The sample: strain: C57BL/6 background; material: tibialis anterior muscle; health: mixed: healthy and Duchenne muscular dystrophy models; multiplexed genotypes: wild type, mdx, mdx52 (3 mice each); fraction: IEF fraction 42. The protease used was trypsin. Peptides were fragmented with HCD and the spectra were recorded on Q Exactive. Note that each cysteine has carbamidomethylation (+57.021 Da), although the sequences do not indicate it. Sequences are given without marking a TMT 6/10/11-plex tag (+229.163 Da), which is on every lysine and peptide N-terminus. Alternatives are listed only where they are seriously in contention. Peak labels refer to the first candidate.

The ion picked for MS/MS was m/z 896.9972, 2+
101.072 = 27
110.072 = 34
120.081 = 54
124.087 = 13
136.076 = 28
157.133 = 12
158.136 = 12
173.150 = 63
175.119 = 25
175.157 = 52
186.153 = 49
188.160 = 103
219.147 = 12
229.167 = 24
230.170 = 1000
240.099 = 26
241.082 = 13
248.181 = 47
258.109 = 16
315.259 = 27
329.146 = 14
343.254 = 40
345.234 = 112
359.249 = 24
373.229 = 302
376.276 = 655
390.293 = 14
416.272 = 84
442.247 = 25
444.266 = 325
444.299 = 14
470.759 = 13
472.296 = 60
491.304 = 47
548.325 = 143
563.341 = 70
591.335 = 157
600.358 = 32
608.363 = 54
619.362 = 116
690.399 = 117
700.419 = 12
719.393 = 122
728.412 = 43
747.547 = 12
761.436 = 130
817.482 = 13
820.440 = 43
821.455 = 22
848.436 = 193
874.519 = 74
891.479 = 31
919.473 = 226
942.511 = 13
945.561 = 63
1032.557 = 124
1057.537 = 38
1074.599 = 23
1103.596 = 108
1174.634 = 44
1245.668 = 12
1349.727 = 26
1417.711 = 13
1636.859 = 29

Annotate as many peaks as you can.
230.170  intact tag
376.276  y1+
444.266  b2+
373.229  b1+
919.473  b6+
848.436  b5+
591.335  b3+
548.325  y3+
761.436  y6+
1032.557  b7+
719.393  b4+
690.399  y5+
619.362  y4+
345.234  a1+
1103.596  b8+
416.272  a2+
874.519  y7+
563.341  a3+
945.561  y8+
120.081  immonium F
491.304  y2+
1174.634  b9+
820.440  a5+
891.479  a6+
101.072  immonium Q
1349.727  y11+
240.099  QE-H2O internal
359.249  y1-NH3+
1074.599  y9+
258.109  QE internal
329.146  QEA internal
1417.711  b12+
1245.668  b10+

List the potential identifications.
E[+14.0157]AFQEALAAAGDK
Estimated probability: 90%

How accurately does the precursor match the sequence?
Referenced to the computed m/z of 896.9959, the error is +1.4 ppm.